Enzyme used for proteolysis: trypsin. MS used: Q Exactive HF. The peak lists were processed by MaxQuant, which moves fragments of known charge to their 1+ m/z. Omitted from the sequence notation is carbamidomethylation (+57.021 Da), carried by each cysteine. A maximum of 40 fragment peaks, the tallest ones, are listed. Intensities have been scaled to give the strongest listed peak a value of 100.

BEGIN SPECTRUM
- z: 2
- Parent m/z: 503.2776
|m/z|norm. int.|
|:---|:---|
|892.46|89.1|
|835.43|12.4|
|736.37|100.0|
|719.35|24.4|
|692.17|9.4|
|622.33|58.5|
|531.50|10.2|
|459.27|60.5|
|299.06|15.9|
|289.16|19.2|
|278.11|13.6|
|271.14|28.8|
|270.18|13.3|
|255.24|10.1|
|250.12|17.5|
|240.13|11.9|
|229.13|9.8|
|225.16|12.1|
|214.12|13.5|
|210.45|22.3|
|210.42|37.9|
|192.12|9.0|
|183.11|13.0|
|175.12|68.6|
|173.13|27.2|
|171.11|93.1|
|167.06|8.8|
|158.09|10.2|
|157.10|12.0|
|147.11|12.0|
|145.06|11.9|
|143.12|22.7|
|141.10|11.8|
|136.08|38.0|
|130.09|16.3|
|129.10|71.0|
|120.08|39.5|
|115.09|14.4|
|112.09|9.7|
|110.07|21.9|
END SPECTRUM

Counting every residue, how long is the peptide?
Its length is 9 residues.

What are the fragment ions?
m/z 175.12: y1
m/z 289.16: y2
m/z 459.27: y4
m/z 622.33: y5
m/z 736.37: y6
m/z 892.46: y8
m/z 171.11: b2
m/z 270.18: b3
m/z 158.09: y1-NH3
m/z 719.35: y6-NH3
m/z 143.12: a2
m/z 129.10: int. GV-CO
m/z 157.10: int. GV
m/z 214.12: int. VN
m/z 250.12: int. NY-CO
m/z 278.11: int. NY
m/z 112.09: R-NH3 immonium
m/z 136.08: Y immonium

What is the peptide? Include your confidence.
1. IGVNYGLNR	secure, 99%

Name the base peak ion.
That's y6 at m/z 736.37, in other words the last 6 residues (NYGLNR), charge 1+.

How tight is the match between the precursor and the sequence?
The error is +0.3 ppm, given a calculated m/z of 503.2774.

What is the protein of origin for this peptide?
Acyl dehydratase (H16_A1070, Q0KCR0), residues 85 to 93.